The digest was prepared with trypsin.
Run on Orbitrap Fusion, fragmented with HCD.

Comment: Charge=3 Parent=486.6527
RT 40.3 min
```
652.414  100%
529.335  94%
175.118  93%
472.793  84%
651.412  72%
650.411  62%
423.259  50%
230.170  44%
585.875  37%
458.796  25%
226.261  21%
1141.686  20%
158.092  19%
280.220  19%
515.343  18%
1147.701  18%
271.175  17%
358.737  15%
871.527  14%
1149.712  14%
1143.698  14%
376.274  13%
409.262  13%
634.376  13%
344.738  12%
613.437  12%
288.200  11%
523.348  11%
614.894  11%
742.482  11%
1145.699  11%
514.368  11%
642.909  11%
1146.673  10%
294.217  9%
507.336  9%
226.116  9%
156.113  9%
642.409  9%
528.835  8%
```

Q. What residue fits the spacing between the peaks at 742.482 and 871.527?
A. The difference is 129.045, which corresponds to glutamate (E), residue mass 129.043.

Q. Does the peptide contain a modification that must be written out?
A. Yes, report a TMT 6/10/11-plex tag on the N-terminus and a TMT 6/10/11-plex tag on K1.

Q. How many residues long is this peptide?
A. Length: 8 residues.

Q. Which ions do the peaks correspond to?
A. 175.118 [y1], 288.200 [y2], 514.368 [y4], 613.437 [y5], 742.482 [y6], 871.527 [y7], 294.217 [b1(2+)], 358.737 [b2(2+)], 423.259 [b3(2+)], 472.793 [b4(2+)], 529.335 [b5(2+)], 585.875 [b6(2+)], 158.092 [y1-NH3], 271.175 [y2-NH3], 230.170 [cleaved tag]

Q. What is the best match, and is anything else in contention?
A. [+229.1629]-K[+229.1629]EEVLILR
Confidence in the match: secure, 99%

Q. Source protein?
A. Unconventional myosin-Va (MYO5A, Q9Y4I1), residues 1263 to 1270 (shared; other genes: 1).

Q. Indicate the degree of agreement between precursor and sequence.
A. The m/z should be 486.6534 in theory, so the error is -1.4 ppm.